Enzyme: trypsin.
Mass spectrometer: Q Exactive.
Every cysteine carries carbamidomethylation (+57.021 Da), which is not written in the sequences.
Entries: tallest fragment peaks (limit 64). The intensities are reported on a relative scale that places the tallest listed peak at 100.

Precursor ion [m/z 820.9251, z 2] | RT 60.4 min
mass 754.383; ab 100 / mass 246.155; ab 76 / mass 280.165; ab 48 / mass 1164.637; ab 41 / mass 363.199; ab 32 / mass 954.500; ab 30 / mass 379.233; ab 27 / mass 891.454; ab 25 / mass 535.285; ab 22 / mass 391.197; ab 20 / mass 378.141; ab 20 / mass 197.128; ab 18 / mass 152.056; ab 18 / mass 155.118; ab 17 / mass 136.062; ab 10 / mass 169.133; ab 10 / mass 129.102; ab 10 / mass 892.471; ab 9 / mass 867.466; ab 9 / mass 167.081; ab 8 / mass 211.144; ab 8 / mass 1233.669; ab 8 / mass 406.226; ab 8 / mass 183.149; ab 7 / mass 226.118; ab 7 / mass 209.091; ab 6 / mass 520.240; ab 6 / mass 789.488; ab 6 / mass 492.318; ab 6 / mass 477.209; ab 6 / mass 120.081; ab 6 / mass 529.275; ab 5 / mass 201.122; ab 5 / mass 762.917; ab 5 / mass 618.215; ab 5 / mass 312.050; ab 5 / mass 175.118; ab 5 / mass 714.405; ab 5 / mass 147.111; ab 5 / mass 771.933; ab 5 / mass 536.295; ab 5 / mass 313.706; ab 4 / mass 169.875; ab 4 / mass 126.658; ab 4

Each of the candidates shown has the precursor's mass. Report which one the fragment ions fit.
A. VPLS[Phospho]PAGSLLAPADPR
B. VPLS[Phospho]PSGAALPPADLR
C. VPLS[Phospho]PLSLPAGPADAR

Option C. Number of matched b and y ions: 4 for A, 4 for B and 9 for C.

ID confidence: 99%
Marked peaks:
a2 169.133
y1 175.118
int PL-CO 183.149
b2 197.128
int LS 201.122
int PL 211.144
int PAG 226.118
y2 246.155
int PLS[Phospho] 378.141
b4-H3PO4 379.233
b4 477.209
y5 529.275
y8 754.383
parent-H3PO4++ 771.933
b8-H3PO4 789.488
y9 867.466
y10 954.500
y12 1164.637
y13-H3PO4 1233.669